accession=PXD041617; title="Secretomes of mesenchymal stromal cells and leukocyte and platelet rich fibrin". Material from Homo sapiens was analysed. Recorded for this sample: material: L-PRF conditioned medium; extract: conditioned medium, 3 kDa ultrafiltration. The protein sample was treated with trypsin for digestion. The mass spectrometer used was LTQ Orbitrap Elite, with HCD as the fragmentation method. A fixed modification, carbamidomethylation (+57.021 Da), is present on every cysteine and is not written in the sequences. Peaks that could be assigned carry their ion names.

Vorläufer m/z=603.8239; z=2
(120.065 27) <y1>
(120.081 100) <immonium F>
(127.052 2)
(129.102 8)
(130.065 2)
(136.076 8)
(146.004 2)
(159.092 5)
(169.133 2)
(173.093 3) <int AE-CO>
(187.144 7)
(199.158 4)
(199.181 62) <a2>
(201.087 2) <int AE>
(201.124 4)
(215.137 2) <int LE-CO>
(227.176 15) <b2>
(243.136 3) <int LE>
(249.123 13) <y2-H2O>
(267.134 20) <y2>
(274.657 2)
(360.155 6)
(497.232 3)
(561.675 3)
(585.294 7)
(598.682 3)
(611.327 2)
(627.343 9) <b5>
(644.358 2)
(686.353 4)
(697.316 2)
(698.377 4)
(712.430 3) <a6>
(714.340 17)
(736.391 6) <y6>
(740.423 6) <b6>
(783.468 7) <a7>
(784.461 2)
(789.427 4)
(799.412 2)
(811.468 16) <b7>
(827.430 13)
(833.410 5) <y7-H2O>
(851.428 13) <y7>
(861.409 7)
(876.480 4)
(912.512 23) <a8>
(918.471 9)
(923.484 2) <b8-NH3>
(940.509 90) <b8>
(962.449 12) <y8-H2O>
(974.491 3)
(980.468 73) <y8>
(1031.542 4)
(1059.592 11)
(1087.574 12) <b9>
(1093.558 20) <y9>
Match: LLEDRIAEFT
Estimated probability: 99%
Modified residues: none
Formula: C54H87N13O18
Calculated monoisotopic mass: 1205.6292 Da
Backbone bonds with an ion: 9 of 9
Protein's organism: Homo sapiens
Residues the ladder does not order: none